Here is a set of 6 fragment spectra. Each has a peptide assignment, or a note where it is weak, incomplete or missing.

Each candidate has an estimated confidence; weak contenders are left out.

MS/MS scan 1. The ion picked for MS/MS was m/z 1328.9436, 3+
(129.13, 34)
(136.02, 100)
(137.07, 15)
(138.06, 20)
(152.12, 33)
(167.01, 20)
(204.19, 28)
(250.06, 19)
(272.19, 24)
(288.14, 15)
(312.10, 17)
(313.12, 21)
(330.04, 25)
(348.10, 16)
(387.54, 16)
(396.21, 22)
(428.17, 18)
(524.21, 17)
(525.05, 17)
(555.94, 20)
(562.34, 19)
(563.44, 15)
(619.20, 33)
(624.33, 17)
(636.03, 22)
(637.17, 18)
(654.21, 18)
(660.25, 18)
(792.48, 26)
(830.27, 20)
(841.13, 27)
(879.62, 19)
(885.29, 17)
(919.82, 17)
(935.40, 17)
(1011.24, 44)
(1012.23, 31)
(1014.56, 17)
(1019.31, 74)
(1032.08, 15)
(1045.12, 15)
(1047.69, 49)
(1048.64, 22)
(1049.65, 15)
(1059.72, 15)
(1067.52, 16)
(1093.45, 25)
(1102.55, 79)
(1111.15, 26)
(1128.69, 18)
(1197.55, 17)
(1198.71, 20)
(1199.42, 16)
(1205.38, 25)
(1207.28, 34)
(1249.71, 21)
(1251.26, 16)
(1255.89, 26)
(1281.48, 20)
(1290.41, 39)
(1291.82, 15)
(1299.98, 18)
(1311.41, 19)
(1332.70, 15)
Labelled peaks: [(272.19, "y2"), (313.12, "b3"), (396.21, "b4-H3PO4"), (428.17, "y3 or b7^2"), (624.33, "y5"), (654.21, "b11^2"), (660.25, "b6-H3PO4"), (792.48, "y7"), (841.13, "y16^2"), (879.62, "y8"), (935.40, "b8-NH3"), (1019.31, "y20^2"), (1047.69, "y10"), (1048.64, "y10 iso1"), (1102.55, "y21^2"), (1207.28, "y24-H3PO4^2 or y23^2"), (1249.71, "b22-H2O^2"), (1290.41, "b11-NH3 or y25-H3PO4^2"), (1332.70, "y13")]
Match: IAKT[Phospho]PS[Phospho]PPEEPS[Phospho]PLPS[Phospho]PTASPNHTLAPASPAPVRPR [0.80]; anything else [0.20]

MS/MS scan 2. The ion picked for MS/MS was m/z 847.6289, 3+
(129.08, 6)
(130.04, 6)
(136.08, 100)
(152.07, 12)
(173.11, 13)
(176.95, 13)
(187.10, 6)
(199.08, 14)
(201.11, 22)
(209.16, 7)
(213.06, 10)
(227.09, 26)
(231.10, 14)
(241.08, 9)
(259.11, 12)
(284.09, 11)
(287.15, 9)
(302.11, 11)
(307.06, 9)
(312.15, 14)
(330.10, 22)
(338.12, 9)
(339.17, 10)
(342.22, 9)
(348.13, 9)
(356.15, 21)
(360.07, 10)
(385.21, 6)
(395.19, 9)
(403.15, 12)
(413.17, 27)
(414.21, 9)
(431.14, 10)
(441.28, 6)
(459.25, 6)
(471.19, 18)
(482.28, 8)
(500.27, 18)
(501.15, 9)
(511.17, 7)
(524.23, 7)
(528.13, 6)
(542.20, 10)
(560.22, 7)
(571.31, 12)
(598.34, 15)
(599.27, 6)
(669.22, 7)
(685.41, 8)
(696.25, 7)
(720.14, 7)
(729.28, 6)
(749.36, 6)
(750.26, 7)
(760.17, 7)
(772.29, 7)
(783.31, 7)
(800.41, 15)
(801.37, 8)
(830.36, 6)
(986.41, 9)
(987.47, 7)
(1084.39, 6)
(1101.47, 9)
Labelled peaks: [(129.08, "y1-H2O"), (173.11, "a2"), (201.11, "b2"), (284.09, "b3-H2O"), (287.15, "y3-H3PO4"), (302.11, "b3"), (385.21, "y3"), (403.15, "a4"), (413.17, "b4-H2O"), (414.21, "b4-H2O iso1"), (431.14, "b4"), (441.28, "y8^2"), (511.17, "y5-H3PO4"), (542.20, "b5-H2O"), (560.22, "b5"), (598.34, "y6-H3PO4"), (599.27, "y6-H3PO4 iso1"), (669.22, "y7-H3PO4"), (696.25, "y6"), (729.28, "y14-H3PO4^2"), (749.36, "y7-H2O"), (750.26, "y7-NH3"), (760.17, "b7"), (783.31, "y8-H3PO4"), (986.41, "b9"), (987.47, "b9 iso1"), (1084.39, "y11-H3PO4")]
Match: AETEEAEEPEEDGEDNASGS[Phospho]AS[Phospho]K [0.60]; AETEEAEEPEEDGEDNAS[Phospho]GSAS[Phospho]K [0.35]; AETEEAEEPEEDGEDNAS[Phospho]GS[Phospho]ASK [0.05]
The peaks do not settle the modification site.

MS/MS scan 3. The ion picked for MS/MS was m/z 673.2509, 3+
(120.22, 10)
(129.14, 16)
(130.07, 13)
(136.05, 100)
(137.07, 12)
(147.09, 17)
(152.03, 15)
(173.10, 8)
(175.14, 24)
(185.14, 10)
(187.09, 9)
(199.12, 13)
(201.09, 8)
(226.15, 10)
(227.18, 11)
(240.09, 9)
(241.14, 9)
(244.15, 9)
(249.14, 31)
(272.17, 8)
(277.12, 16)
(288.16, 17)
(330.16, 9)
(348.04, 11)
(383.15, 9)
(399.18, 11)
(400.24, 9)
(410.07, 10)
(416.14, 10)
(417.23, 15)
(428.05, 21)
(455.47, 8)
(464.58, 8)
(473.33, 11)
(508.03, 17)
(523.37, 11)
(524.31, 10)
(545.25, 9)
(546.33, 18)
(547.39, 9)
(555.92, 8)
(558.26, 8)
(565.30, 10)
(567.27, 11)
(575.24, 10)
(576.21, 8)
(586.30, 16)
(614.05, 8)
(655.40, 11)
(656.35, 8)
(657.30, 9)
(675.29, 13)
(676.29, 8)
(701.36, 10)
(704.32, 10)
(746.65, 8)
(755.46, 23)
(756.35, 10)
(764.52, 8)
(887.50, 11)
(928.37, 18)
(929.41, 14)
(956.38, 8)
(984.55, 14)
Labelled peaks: [(175.14, "y1"), (249.14, "a2"), (277.12, "b2"), (288.16, "y2"), (417.23, "y3"), (546.33, "y4"), (657.30, "y5-H2O"), (675.29, "y5"), (956.38, "b8-H2O")]
Match: FEQS[Phospho]SDSISS[Phospho]DEEELR [0.15]; FEQSS[Phospho]DSISS[Phospho]DEEELR [0.10]; FEQS[Phospho]SDSIS[Phospho]SDEEELR [0.10]; FEQSS[Phospho]DSIS[Phospho]SDEEELR [0.10]; anything else [0.55]
The peaks do not settle the modification site.

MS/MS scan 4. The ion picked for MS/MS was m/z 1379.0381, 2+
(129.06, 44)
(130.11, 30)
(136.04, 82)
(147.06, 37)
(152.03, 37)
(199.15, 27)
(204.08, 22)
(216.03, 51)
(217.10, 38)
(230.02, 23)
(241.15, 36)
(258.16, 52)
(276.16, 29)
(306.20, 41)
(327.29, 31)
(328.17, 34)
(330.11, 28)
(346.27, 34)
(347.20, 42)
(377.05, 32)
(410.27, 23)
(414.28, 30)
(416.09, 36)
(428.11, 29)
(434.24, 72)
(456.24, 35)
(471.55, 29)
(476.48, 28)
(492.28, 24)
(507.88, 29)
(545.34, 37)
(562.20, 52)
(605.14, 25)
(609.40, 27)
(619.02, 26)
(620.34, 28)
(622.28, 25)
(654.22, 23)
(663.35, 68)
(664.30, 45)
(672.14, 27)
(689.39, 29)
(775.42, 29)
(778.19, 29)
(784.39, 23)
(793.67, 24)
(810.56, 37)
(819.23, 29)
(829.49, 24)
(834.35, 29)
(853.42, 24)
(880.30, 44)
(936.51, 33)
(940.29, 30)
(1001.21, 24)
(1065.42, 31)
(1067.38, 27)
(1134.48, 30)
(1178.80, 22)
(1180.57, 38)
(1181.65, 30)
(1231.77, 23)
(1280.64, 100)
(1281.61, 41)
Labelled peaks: none made
Match: unassigned

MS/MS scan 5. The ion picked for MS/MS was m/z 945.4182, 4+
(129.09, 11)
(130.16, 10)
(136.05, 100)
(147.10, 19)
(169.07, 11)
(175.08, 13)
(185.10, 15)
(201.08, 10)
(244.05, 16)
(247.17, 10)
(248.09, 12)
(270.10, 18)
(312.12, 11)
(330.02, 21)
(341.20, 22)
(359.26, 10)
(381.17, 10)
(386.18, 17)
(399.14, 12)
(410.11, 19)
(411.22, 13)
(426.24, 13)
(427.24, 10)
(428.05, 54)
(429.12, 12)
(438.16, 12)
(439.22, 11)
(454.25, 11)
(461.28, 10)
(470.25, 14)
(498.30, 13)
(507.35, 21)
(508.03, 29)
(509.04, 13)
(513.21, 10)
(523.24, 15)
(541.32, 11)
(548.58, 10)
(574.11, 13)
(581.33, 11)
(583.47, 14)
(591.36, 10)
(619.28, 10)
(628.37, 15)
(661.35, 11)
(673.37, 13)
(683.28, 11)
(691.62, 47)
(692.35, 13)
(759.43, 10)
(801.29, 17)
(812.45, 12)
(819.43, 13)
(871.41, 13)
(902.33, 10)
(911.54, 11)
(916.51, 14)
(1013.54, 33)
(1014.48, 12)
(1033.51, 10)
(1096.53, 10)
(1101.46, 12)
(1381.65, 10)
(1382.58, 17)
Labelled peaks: none made
Match: no confident match

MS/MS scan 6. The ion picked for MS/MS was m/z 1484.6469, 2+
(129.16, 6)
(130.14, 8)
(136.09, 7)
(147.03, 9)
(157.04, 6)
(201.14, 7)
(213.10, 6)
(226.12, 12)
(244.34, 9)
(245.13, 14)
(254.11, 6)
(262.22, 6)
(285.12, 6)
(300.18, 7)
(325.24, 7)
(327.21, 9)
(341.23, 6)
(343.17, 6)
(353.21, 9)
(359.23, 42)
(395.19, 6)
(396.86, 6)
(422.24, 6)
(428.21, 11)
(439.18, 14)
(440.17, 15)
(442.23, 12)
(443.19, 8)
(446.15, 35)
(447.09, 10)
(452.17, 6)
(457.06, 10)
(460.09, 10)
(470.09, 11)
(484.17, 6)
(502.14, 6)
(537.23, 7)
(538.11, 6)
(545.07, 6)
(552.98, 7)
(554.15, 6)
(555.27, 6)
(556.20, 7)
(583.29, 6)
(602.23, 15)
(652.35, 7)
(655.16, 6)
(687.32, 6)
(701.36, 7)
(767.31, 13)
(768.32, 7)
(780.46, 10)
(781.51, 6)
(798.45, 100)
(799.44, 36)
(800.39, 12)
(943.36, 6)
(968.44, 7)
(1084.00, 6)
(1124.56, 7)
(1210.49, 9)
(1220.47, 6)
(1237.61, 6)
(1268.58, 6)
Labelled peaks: none made
Match: not identified

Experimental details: Sample origin: Mus musculus. MS used: Orbitrap Fusion Lumos. Fragment tolerance: 0.5 m/z.